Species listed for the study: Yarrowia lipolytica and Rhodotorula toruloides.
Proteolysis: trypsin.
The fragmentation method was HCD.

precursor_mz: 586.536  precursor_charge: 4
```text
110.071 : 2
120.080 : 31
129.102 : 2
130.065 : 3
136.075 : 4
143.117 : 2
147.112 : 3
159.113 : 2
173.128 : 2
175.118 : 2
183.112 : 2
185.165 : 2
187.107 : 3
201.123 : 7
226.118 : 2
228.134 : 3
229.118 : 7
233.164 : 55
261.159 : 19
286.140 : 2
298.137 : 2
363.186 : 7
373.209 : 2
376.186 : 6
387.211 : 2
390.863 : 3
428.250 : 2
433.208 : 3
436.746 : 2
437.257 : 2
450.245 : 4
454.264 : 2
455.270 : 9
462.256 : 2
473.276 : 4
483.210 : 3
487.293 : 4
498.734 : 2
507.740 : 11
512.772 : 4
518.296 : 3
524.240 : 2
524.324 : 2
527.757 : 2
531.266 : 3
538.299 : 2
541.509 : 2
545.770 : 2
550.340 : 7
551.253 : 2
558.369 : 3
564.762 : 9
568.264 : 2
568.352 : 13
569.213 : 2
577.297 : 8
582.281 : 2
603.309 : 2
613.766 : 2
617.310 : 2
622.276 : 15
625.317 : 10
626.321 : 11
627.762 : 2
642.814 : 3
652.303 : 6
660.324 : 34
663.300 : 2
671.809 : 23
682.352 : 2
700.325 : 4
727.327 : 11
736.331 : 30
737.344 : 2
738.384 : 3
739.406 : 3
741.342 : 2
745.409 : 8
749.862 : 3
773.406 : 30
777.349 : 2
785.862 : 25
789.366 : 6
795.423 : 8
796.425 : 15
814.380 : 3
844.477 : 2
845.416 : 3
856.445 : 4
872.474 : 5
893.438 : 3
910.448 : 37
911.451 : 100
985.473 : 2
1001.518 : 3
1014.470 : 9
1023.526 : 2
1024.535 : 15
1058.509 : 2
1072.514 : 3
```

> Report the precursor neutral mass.
2342.115 Da, i.e. (m/z − 1.00728) × 4.

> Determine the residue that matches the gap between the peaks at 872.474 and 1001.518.
The gap equals 129.044 and corresponds to glutamate (E), which has a residue mass of 129.043.

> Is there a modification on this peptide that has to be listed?
No modifications to list.

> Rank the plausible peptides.
RYPWGIVEVDNPQHSDFQR - almost certain, 99%

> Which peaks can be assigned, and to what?
110.071 H immonium, 120.080 F immonium, 136.075 Y immonium, 175.118 y1, 387.211 b6^2, 436.746 b7^2, 450.245 y3, 498.734 y8-H2O^2, 507.740 y8^2, 524.240 y13^3, 564.762 y9^2, 582.281 parent-NH3^4, 603.309 b4, 613.766 y10-NH3^2, 622.276 y10^2, 652.303 y5, 660.324 b5, 663.300 y11-NH3^2, 671.809 y11^2, 682.352 internal PWGIVE, 727.327 y12-H2O^2, 736.331 y12^2, 745.409 a6, 773.406 b6, 777.349 y13-NH3^2, 785.862 y13^2, 789.366 y6, 844.477 a7, 872.474 b7, 1001.518 b8, 1014.470 y8

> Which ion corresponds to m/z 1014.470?
The signal at m/z 1014.470 is annotated y8: the last 8 residues (PQHSDFQR), charge 1+.

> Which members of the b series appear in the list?
b4, b5, b6, b7 and b8.

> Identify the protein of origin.
RHTO0S10e07316g1_1 (RHTO0S_10e07316g, A0A061B5N6, Rhodotorula toruloides), residues 239 to 257; number of other genes with the same peptide: 3.

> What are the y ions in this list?
y1, y3, y5, y6, y8, y9, y10, y11, y12 and y13.